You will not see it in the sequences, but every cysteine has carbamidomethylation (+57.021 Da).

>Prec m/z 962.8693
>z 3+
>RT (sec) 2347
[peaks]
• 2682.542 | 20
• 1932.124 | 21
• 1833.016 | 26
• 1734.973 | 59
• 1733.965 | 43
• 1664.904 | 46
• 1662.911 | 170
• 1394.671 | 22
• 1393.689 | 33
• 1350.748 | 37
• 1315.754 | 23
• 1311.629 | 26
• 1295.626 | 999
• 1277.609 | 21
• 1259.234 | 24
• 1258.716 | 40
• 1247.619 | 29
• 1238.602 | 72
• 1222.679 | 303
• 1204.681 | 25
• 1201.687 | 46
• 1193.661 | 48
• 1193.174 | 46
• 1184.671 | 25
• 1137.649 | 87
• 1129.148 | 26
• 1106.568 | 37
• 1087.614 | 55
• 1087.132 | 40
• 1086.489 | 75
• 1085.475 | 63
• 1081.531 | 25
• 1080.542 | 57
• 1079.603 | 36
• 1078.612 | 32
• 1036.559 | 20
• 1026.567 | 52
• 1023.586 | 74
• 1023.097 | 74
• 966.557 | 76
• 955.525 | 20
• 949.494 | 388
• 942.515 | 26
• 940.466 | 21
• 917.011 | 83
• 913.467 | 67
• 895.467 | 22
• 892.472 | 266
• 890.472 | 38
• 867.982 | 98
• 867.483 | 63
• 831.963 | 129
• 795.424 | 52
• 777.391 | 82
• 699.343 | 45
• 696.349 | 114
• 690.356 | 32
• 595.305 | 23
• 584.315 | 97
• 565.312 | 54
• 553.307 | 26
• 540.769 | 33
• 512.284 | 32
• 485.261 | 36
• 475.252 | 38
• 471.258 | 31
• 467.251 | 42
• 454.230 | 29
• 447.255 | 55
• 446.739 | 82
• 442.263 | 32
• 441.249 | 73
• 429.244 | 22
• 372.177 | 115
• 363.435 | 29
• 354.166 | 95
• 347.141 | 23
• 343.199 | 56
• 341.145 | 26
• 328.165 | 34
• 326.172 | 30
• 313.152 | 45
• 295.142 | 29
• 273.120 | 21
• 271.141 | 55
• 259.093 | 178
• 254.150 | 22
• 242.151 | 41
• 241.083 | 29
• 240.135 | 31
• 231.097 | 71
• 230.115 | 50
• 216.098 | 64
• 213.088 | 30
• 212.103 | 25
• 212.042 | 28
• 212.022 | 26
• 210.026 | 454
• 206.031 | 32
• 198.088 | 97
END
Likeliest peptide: EELLQTQLVVAPSQKPVITIDHQATK
Chance of being right: 99%
Molecular formula: C128H216N34O41
Monoisotopic mass: 2885.5862 Da
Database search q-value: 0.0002
Precursor neutral mass: 2885.586 Da
Assigned peaks:
y11	1222.679
b2	259.093
y15	1662.911
y15^2	831.963
b3	372.177
b6-H2O	696.349
y16^2 13C	867.982
y5	584.315
b3-H2O	354.166
y21^2	1137.649
y17^2	917.011
y18^2	966.557
y19^2	1023.097
int PSQK	441.249
a2	231.097
y8	913.467
y16^2	867.483
y16 13C	1734.973
int LQT	343.199
y4	447.255
y9	1026.567
y22^2	1201.687
y22-NH3^2	1193.174
b15	1664.904
int PSQ	313.152
y6	699.343
y16	1733.965
b4-H2O	467.251
y20^2	1087.132
y12	1350.748
b4	485.261
int TQLV	442.263
y20-NH3^2	1078.612
int LQTQ	471.258
int PSQ-H2O	295.142
b2-H2O	241.083
y17	1833.016
y21-NH3^2	1129.148
y11-H2O	1204.681
b5-H2O	595.305
y8-H2O	895.467
y4-H2O	429.244
y18	1932.124
b8	955.525
b9-H2O	1036.559

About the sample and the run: Organism of origin: Arabidopsis thaliana. The sample: strain: Col-0; material: seedlings; time: 2 weeks old. Proteins were cut into peptides with trypsin. Spectra were recorded on Q Exactive using HCD fragmentation.